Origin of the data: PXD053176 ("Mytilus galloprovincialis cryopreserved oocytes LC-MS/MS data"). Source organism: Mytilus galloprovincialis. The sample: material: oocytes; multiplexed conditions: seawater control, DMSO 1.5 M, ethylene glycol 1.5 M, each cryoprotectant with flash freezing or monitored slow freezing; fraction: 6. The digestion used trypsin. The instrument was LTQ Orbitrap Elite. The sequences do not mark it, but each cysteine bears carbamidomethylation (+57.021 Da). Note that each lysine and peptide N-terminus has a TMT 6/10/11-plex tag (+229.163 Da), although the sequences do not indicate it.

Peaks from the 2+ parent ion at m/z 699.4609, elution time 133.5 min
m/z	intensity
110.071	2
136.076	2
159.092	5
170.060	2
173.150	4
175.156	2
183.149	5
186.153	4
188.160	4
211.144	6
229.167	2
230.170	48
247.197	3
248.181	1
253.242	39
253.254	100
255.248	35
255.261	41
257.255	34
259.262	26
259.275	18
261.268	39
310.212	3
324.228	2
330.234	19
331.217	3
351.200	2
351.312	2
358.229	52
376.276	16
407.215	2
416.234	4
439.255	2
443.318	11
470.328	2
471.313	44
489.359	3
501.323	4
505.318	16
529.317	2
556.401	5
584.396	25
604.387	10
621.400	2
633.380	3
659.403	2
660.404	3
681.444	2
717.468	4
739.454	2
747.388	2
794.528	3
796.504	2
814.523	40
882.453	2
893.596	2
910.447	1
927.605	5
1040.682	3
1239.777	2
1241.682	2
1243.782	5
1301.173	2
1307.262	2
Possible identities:
  QLLPLVEK, 0.99
Modified residues: only the fixed ones | Elemental formula: C60[13C]8H118N12[15N]2O16 | Bonds covered: 7 of 7 | Source protein: Ubiquitin carboxyl-terminal hydrolase (MGAL_10B093906, A0A8B6C5W8) | Species: Mytilus galloprovincialis | Measured neutral mass: 1396.907 Da
Fragment assignments:
110.071	2	unassigned
136.076	2	unassigned
159.092	5	unassigned
170.060	2	unassigned
173.150	4	unassigned
175.156	2	unassigned
183.149	5	unassigned
186.153	4	unassigned
188.160	4	unassigned
211.144	6	unassigned
229.167	2	unassigned
230.170	48	whole tag
247.197	3	unassigned
248.181	1	unassigned
253.242	39	unassigned
253.254	100	unassigned
255.248	35	unassigned
255.261	41	unassigned
257.255	34	unassigned
259.262	26	unassigned
259.275	18	unassigned
261.268	39	unassigned
310.212	3	int(PLV)
324.228	2	int(LLP)
330.234	19	a1
331.217	3	unassigned
351.200	2	unassigned
351.312	2	unassigned
358.229	52	b1
376.276	16	y1
407.215	2	unassigned
416.234	4	unassigned
439.255	2	int(PLVE)
443.318	11	a2
470.328	2	unassigned
471.313	44	b2
489.359	3	unassigned
501.323	4	unassigned
505.318	16	y2
529.317	2	unassigned
556.401	5	a3
584.396	25	b3
604.387	10	y3
621.400	2	unassigned
633.380	3	unassigned
659.403	2	unassigned
660.404	3	unassigned
681.444	2	b4
717.468	4	y4
739.454	2	unassigned
747.388	2	unassigned
794.528	3	b5
796.504	2	unassigned
814.523	40	y5
882.453	2	unassigned
893.596	2	b6
910.447	1	unassigned
927.605	5	y6
1040.682	3	y7
1239.777	2	unassigned
1241.682	2	unassigned
1243.782	5	unassigned
1301.173	2	unassigned
1307.262	2	unassigned